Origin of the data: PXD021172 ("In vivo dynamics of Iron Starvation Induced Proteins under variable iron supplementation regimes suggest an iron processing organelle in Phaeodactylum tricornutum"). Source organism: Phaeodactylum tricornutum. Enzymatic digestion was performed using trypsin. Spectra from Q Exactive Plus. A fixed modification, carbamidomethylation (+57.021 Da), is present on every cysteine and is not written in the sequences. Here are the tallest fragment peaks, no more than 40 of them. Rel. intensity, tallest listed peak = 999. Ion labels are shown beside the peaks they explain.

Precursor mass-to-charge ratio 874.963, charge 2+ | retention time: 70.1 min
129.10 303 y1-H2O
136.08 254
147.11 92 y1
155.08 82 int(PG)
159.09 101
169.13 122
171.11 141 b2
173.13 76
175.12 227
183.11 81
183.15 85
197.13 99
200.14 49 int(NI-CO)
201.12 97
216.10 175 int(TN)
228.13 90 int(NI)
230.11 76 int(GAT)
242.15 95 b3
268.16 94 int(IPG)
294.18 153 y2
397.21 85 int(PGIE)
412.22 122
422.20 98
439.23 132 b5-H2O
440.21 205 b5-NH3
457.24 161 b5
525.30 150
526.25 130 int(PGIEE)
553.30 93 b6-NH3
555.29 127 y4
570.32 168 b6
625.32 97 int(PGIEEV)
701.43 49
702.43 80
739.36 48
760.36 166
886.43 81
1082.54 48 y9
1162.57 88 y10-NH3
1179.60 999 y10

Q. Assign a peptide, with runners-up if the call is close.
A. LGATNIPGIEEVNFFK
Estimated confidence: 99%